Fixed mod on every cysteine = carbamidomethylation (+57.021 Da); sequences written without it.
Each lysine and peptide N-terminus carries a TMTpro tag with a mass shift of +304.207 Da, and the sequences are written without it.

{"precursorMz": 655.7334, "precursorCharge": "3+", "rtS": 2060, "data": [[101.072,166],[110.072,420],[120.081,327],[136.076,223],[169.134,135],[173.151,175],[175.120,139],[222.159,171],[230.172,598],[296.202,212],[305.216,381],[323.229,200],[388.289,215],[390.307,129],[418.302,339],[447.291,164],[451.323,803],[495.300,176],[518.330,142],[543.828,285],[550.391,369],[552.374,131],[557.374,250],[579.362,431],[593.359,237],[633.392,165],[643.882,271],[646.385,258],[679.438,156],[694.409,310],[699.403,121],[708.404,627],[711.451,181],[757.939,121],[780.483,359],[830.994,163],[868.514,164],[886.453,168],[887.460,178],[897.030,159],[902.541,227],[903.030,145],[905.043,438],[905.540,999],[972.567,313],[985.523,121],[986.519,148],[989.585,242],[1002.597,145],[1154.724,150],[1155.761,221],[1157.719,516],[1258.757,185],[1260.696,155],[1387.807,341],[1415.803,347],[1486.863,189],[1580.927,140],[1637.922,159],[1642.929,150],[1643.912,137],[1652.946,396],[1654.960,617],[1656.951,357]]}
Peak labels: {"120.081": "imm(F)", "305.216": "intact tag", "390.307": "a1", "418.302": "b1", "451.323": "y1", "495.300": "b7^2", "543.828": "b8^2", "550.391": "y2", "557.374": "b2-NH3", "593.359": "b9^2", "643.882": "b10^2", "679.438": "y3", "699.403": "b11-H2O^2", "708.404": "b11^2", "711.451": "b4-NH3", "757.939": "b12^2", "780.483": "y4", "972.567": "b7-NH3", "989.585": "b7", "1387.807": "a11", "1415.803": "b11"}
Proposed peptide: LRPGFGGPVTEVK
Match probability: 0.99
Mods: only the fixed ones
Formula: C78[13C]14H151N19[15N]4O23
Calculated mass: 1964.1704 Da
Error: +4.0 ppm
Explained intensity: 37%
Backbone bonds with an ion: 7 of 12
Source protein: Gamma-aminobutyric acid receptor subunit alpha-4 (Gabra4, Q9D6F4)
Taxon: Mus musculus

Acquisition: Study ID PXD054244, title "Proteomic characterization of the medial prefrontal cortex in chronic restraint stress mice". Species: Mus musculus. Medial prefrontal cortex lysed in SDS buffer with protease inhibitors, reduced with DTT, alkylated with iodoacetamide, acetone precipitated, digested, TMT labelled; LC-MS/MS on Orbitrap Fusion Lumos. Experimental condition: material: medial prefrontal cortex. Proteins were subjected to digestion with trypsin. The instrument used was Orbitrap Fusion Lumos.